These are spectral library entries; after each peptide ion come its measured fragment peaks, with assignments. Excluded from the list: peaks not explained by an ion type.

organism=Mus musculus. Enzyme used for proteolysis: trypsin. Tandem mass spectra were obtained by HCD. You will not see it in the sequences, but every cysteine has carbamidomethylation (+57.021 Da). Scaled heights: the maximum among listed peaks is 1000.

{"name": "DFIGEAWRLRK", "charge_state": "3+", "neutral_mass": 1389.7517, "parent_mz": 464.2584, "Mz": [102.056, 112.087, 120.081, 129.103, 130.087, 143.118, 147.113, 159.077, 159.092, 171.113, 187.072, 235.108, 245.092, 258.109, 263.103, 300.156, 406.749, 415.262, 416.299, 479.784, 499.781, 508.294, 555.373, 555.831, 556.324, 564.836, 741.453, 812.491, 998.555], "I": [32, 21, 474, 200, 72, 19, 96, 62, 94, 42, 73, 1000, 32, 31, 162, 21, 43, 107, 31, 31, 102, 505, 27, 18, 63, 398, 43, 55, 48], "label": ["Imm-E", "Imm-R-17", "Imm-F", "y(1)-18", "y(1)-17", "internal IG-28", "y(1)", "internal GE-28", "Imm-W", "internal IG", "internal GE", "a(2)", "b(2)-18", "internal GEA", "b(2)", "internal IGE", "y(6)-17^2", "y(6)^2", "y(3)", "y(7)^2", "y(8)-17^2", "y(8)^2", "y(4)-17", "y(9)-18^2", "y(9)-17^2", "y(9)^2", "y(5)-17", "y(6)-17", "y(8)-17"]}
Reliability: almost certain

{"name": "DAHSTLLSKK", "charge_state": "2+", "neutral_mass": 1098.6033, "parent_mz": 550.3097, "Mz": [110.072, 129.102, 130.086, 147.113, 159.077, 198.124, 207.088, 209.103, 215.139, 216.134, 225.098, 257.197, 275.208, 284.160, 302.171, 306.119, 324.130, 344.229, 362.240, 383.167, 411.162, 415.255, 439.230, 448.272, 457.278, 475.323, 492.797, 494.200, 512.210, 588.407, 597.295, 607.282, 625.293, 689.456, 720.368, 738.377, 776.489], "I": [890, 1000, 322, 417, 73, 61, 21, 85, 26, 216, 68, 18, 118, 101, 68, 163, 257, 26, 86, 23, 69, 29, 26, 81, 163, 24, 23, 152, 53, 23, 22, 120, 80, 75, 27, 58, 248], "label": ["Imm-H", "y(1)-18", "y(1)-17", "y(1)", "a(2)", "internal SK-18", "internal HS-18", "internal AH", "internal TL", "internal SK", "internal HS", "y(2)-18", "y(2)", "internal STL-18", "internal STL", "b(3)-18", "b(3)", "y(3)-18", "y(3)", "a(4)", "b(4)", "internal STLL", "internal HSTL", "y(8)-18^2", "y(8)^2", "y(4)", "y(9)^2", "b(5)-18", "b(5)", "y(5)", "a(6)", "b(6)-18", "b(6)", "y(6)", "b(7)-18", "b(7)", "y(7)"]}
Reliability: almost certain

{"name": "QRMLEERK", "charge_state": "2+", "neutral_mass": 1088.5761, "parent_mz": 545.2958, "Mz": [102.055, 104.053, 112.087, 129.102, 130.086, 147.113, 268.141, 285.167, 286.151, 286.187, 303.214, 399.181, 415.229, 416.207, 432.257, 463.729, 472.242, 501.296, 512.265, 529.293, 536.290, 536.782, 561.299, 630.339, 640.325, 641.307, 658.334, 674.383, 759.381, 769.364, 770.347, 787.374, 788.396, 805.426], "I": [59, 129, 145, 571, 119, 169, 346, 206, 76, 119, 210, 81, 52, 57, 405, 266, 1000, 78, 81, 123, 644, 687, 116, 161, 93, 99, 676, 143, 114, 64, 58, 287, 59, 302], "label": ["Imm-E", "Imm-M", "Imm-R-17", "y(1)-18", "y(1)-17", "y(1)", "b(2)-17", "b(2)", "internal ER", "y(2)-17", "y(2)", "b(3)-17", "y(3)-17", "b(3)", "y(3)", "b(7)-17^2", "b(7)^2", "a(4)", "b(4)-17", "b(4)", "parent-18^2", "parent-17^2", "y(4)", "a(5)", "b(5)-18", "b(5)-17", "b(5)", "y(5)", "a(6)", "b(6)-18", "b(6)-17", "b(6)", "y(6)-17", "y(6)"]}
Reliability: almost certain